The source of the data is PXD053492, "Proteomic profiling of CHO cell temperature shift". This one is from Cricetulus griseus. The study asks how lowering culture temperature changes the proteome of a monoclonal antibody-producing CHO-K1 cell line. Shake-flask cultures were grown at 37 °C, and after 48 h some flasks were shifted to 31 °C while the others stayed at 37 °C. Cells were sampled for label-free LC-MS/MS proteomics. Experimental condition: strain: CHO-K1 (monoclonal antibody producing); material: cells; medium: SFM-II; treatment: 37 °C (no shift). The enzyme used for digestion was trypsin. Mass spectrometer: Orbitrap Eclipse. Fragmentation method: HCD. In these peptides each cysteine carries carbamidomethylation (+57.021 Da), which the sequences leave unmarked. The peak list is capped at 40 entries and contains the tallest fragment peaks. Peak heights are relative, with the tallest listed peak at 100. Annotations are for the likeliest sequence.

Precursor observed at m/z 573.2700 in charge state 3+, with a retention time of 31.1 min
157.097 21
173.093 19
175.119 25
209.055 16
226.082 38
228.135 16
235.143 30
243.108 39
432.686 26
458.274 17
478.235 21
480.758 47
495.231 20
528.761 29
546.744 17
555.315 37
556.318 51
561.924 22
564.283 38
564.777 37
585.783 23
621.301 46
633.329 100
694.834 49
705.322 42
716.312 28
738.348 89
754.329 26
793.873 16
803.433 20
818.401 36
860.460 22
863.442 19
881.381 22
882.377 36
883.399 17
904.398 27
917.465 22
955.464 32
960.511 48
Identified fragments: y1 175.12, y6 705.32, y7 818.40, y8 955.46, y8²⁺ 478.24, y9²⁺ 528.76, y10²⁺ 585.78, y11²⁺ 621.30, y12²⁺ 694.83, y13²⁺ 738.35, b2 243.11, y14-NH3²⁺ 793.87, b2-NH3 226.08, b8-H2O 882.38, internal-LN 228.14
Sequences that fit:
- NQSFANTHLNQNSSR, 99%
Modifications: none; Chemical formula: C69H108N26O26; Share of listed intensity explained: 42%; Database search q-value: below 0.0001; Observed mass: 1716.788 Da